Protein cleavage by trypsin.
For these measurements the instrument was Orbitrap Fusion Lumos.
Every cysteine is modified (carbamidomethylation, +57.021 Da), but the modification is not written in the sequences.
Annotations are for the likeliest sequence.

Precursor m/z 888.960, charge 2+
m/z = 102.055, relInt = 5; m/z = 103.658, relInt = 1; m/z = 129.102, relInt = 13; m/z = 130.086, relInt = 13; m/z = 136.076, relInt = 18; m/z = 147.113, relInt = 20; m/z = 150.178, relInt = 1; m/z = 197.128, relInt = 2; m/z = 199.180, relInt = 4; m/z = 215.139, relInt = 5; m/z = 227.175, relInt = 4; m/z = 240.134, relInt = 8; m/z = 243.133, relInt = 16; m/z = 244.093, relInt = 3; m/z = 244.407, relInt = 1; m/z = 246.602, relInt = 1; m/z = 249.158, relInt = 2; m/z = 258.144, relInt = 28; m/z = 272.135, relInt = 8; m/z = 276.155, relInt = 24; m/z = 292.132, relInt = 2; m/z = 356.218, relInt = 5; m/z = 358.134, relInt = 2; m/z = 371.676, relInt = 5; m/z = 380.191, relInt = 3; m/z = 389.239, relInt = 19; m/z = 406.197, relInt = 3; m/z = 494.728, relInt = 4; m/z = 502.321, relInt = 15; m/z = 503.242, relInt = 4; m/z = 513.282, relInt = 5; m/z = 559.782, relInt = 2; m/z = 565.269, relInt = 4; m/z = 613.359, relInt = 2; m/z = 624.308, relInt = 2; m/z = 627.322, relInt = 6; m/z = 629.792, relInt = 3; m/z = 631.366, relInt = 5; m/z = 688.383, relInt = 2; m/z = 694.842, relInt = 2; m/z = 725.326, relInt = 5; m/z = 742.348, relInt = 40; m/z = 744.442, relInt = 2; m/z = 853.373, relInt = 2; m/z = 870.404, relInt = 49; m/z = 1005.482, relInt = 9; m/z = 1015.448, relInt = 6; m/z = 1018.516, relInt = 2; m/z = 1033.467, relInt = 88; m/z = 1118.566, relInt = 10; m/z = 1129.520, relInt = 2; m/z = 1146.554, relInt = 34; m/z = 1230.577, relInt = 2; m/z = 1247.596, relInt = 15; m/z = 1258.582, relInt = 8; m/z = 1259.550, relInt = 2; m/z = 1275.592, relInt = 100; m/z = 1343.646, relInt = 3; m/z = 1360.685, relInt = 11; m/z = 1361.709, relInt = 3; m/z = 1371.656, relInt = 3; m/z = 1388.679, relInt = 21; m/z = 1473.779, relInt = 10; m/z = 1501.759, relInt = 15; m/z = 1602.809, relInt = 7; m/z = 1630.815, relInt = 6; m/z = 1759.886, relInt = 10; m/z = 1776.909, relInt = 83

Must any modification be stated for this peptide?
No.

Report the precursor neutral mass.
Subtract 1.00728 from the m/z and multiply the result by 2: 1775.905 Da.

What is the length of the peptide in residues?
14 amino acid residues.

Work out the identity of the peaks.
  147.113 y1 +K
  276.155 y2 +E
  389.239 y3 +L
  502.321 y4 +L
  631.366 y5 +E
  744.442 y6 +L
  272.135 b2 +RD
  513.282 b4 +QL
  627.322 b5 +N
  742.348 b6 +D
  870.404 b7 +Q
  1033.467 b8 +Y
  1146.554 b9 +L
  1275.592 b10 +E
  1388.679 b11 +L
  694.842 b11++
  1501.759 b12 +L
  1630.815 b13 +E
  129.102 y1-H2O
  130.086 y1-NH3
  258.144 y2-H2O
  613.359 y5-H2O
  624.308 y10-NH3++
  1360.685 y11-NH3
  1602.809 y13-H2O
  725.326 b6-NH3
  853.373 b7-NH3
  1015.448 b8-H2O
  1129.520 b9-NH3
  565.269 b9-NH3++
  629.792 b10-NH3++
  1371.656 b11-NH3
  1247.596 a10
  1776.909 prec
  199.180 LL-CO internal
  215.139 LE-CO internal
  227.175 LL internal
  243.133 LE internal
  244.093 DQ internal
  356.218 LEL internal
  358.134 NDQ internal
  406.197 YLE internal
  102.055 E immonium
  136.076 Y immonium

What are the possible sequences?
#1 RDQLNDQYLELLEK (confident)

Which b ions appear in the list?
b2, b4, b5, b6, b7, b8, b9, b10, b11, b12 and b13.

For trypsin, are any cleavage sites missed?
missed=1; after R1.

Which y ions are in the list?
y1, y2, y3, y4, y5 and y6.

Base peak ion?
Peak at m/z 1275.592, assigned b10: the first 10 residues (RDQLNDQYLE), charge 1+.